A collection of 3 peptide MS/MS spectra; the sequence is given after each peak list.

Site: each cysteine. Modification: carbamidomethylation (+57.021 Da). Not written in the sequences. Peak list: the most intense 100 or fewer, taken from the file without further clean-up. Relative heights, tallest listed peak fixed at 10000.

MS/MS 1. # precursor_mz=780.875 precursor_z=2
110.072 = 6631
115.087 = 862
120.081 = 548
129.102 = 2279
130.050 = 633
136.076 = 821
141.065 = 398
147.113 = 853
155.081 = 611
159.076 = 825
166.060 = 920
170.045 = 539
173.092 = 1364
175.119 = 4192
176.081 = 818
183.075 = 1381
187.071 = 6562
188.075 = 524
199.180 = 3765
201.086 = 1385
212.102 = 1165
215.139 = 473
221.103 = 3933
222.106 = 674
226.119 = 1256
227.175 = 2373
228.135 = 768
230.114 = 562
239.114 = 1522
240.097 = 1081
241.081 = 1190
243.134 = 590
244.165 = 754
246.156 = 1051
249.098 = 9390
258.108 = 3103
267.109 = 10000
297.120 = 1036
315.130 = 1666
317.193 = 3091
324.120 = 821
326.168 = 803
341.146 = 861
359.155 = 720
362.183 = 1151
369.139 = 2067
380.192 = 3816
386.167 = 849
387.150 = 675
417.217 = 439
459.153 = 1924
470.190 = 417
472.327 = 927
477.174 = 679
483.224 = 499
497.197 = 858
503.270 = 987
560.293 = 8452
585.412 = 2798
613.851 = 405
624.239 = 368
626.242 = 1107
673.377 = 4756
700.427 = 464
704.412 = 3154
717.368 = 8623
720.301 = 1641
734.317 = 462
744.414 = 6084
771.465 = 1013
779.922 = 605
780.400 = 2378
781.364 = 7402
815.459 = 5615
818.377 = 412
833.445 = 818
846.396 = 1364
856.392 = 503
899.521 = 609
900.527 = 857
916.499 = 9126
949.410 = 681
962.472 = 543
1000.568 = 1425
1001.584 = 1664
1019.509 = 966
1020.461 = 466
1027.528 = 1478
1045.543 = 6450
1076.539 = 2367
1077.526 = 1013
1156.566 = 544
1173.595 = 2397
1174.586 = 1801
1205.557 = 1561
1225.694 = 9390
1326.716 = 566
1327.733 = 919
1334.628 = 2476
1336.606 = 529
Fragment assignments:
175.119  y(1)
246.156  y(2)
317.193  y(3)
503.270  y(4)
560.293  y(5)
673.377  y(6)
744.414  y(7)
815.459  y(8)
916.499  y(9)
1045.543  y(10)
1173.595  y(11)
201.086  b(2)
258.108  b(3)
387.150  b(4)
1027.528  y(10)-H2O
1156.566  y(11)-NH3
183.075  b(2)-H2O
240.097  b(3)-H2O
369.139  b(4)-H2O
497.197  b(5)-H2O
626.242  b(6)-H2O
173.092  a(2)
230.114  a(3)
359.155  a(4)
297.120  internal GEQ-H2O
315.130  internal GEQ
386.167  internal AGEQ
ID: EAGEQETAALGWAAR with an M+1 precursor [firm, 99%]
Bond coverage: 13 of 14 | Source protein: cinnamyl-alcohol dehydrogenase (LOC100828033, I1IPY8) | Measured neutral mass: 1559.735 Da (M+1 peak)

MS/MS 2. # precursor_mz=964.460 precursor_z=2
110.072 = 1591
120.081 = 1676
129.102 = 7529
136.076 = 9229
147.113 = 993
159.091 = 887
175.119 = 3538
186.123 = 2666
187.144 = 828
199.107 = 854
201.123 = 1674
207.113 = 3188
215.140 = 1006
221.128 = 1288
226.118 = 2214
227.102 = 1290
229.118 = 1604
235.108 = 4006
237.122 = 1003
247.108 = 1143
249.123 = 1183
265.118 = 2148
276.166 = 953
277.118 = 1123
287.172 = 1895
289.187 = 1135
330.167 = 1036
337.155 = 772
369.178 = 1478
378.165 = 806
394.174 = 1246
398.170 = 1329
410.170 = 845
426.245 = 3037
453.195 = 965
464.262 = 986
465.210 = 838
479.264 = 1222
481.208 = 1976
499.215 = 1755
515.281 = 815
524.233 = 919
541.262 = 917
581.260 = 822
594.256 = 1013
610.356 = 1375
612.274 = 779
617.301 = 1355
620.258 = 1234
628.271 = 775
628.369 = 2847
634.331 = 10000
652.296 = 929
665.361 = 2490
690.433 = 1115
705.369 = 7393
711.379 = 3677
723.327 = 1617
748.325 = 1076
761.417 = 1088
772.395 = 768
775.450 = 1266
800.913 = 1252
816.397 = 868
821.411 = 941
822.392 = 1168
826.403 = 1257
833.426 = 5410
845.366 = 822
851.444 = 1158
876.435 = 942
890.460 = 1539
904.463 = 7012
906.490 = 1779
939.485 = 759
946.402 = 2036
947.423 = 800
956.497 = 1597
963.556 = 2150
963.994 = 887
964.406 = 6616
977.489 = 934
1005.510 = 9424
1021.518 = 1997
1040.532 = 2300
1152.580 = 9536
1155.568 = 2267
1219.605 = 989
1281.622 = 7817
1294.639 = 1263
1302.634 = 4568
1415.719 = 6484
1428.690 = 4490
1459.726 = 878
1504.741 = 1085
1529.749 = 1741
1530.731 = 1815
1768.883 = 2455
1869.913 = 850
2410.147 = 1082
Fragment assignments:
175.119  y(1)
276.166  y(2)
634.331  y(5)
705.369  y(6)
833.426  y(7)
904.463  y(8)
1005.510  y(9)
1152.580  y(10)
1281.622  y(11)
1428.690  y(12)
1529.749  y(13)
235.108  b(2)
398.170  b(3)
499.215  b(4)
617.301  y(5)-NH3
816.397  y(7)-NH3
481.208  b(4)-H2O
628.271  b(5)-H2O
207.113  a(2)
221.128  internal TF-CO
237.122  internal YT-CO
247.108  internal YT-H2O
249.123  internal TF
265.118  internal YT
277.118  internal FE
378.165  internal TFE
120.081  imm(F)
136.076  imm(Y)
ID: AYYTFEFTAQAPNFTR with an M+1 precursor [firm, 99%]
Bond coverage: 12 of 15 | Source protein: PsbP C-terminal domain-containing protein (LOC100840391, A0A0Q3SFS4) | Measured neutral mass: 1926.905 Da (M+1 peak)

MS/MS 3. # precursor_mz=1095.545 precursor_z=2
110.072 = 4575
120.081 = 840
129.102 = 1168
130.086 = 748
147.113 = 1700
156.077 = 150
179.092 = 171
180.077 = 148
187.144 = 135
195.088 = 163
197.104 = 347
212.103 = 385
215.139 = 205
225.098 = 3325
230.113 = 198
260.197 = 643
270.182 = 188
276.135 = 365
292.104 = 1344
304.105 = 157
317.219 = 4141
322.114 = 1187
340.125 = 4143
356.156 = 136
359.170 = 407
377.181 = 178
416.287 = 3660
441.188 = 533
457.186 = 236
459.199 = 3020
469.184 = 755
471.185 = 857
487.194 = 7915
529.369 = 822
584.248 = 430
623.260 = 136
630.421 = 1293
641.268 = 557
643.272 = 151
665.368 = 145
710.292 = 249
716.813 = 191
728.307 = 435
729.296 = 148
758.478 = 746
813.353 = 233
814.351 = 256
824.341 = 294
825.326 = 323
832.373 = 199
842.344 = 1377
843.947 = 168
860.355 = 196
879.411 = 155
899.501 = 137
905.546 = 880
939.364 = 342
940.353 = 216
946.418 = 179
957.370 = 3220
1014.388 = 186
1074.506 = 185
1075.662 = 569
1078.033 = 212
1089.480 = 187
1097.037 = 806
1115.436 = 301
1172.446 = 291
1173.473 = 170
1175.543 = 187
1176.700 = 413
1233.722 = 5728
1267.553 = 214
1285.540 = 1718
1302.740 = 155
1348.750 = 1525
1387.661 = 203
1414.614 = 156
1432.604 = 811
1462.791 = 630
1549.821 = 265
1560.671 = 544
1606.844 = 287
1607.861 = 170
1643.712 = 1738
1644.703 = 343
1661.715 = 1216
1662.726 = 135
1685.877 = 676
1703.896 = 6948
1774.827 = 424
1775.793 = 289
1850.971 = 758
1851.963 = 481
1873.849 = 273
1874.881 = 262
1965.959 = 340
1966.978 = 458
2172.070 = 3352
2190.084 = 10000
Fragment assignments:
147.113  y(1)
260.197  y(2)
317.219  y(3)
416.287  y(4)
529.369  y(5)
630.421  y(6)
758.478  y(7)
905.546  y(8)
1075.662  y(10)
1176.700  y(11)
1233.722  y(12)
1348.750  y(13)
1462.791  y(14)
1549.821  y(15)
1606.844  y(16)
1703.896  y(17)
1850.971  y(18)
225.098  b(2)
340.125  b(3)
487.194  b(4)
584.248  b(5)
641.268  b(6)
728.307  b(7)
842.344  b(8)
957.370  b(9)
1014.388  b(10)
1115.436  b(11)
1285.540  b(13)
643.272  b(13)++
1432.604  b(14)
716.813  b(14)++
1560.671  b(15)
1661.715  b(16)
129.102  y(1)-H2O
130.086  y(1)-NH3
1685.877  y(17)-H2O
843.947  y(17)-NH3++
322.114  b(3)-H2O
469.184  b(4)-H2O
623.260  b(6)-H2O
710.292  b(7)-H2O
824.341  b(8)-H2O
939.364  b(9)-H2O
940.353  b(9)-NH3
1414.614  b(14)-H2O
1643.712  b(16)-H2O
197.104  a(2)
459.199  a(4)
814.351  a(8)
2190.084  parent
187.144  internal TI-CO
212.103  internal QT-H2O
215.139  internal TI
230.113  internal QT
270.182  internal IVG
276.135  internal FQ
356.156  internal PGSN
359.170  internal FQT-H2O
377.181  internal FQT
471.185  internal PGSNN[+0.9840]
110.072  imm(H)
120.081  imm(F)
1644.703  b(16)-H2O isotope
1662.726  b(16) isotope
1851.963  y(18) isotope
ID: HSDFPGSNN[+0.9840]GTGLFQTIVGLK [firm, 99%]
Bond coverage: 18 of 20 | Source protein: Phosphoribulokinase (LOC100837995, I1ICV8) | Measured neutral mass: 2189.075 Da

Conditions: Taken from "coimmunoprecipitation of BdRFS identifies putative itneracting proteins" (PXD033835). The sample analysed here came from Brachypodium distachyon. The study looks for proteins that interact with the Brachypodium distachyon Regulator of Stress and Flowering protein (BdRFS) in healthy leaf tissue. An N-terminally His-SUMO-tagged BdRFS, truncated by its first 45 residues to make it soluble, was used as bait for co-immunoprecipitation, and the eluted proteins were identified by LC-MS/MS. Co-IP eluates run briefly on 12.5% SDS-PAGE, excised as single band, reduced, alkylated, in-gel trypsin digested; nanoLC on C18 PepMap 25 cm, 30 min gradient; Q Exactive HF-X top-15 DDA with HCD. Digest: trypsin. The software merged each recognised isotope cluster into one peak at charge 1.